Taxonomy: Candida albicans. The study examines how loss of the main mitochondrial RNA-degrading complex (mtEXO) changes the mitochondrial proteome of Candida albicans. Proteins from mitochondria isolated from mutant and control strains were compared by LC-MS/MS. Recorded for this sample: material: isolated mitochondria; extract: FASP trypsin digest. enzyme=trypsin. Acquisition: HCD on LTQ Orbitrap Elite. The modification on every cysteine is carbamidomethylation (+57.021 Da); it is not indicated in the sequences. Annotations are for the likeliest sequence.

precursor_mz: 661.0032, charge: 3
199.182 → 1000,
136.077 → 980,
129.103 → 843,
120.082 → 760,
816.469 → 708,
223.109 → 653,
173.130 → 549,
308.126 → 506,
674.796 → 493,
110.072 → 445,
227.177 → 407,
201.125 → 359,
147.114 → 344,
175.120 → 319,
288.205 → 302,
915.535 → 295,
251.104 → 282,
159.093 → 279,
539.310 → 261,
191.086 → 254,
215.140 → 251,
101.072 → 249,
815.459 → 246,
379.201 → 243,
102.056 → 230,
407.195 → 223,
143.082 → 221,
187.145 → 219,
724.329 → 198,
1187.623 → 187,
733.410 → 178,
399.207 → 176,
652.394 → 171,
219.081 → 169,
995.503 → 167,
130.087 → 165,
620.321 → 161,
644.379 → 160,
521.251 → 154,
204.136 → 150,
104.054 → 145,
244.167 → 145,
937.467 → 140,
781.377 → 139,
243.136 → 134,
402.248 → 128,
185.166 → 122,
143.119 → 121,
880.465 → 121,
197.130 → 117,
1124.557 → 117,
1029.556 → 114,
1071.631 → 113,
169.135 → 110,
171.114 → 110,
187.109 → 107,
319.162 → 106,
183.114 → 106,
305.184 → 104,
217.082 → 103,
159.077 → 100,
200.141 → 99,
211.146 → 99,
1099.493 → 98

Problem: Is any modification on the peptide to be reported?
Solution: No modifications to list.

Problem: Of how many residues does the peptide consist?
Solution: The peptide has 17 residues.

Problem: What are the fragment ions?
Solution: 175.120 -> y1, 402.248 -> y3, 539.310 -> y4, 652.394 -> y5, 815.459 -> y6, 1029.556 -> y8, 1187.623 -> y10, 227.177 -> b2, 781.377 -> b14-18(2+), 199.182 -> a2, 102.056 -> immonium E, 104.054 -> immonium M, 110.072 -> immonium H, 136.077 -> immonium Y

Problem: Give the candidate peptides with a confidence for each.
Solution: LISMEGYGTDVYLHLNR (secure, 99%)
Probably mixed in: SYGVVPMGLITGK, charge 2, m/z 661.37; its peaks: 147.114 -> y1, 204.136 -> y2, 251.104 -> b2, 305.184 -> y3, 308.126 -> b3, 407.195 -> b4, 816.469 -> y8, 915.535 -> y9, 1071.631 -> y11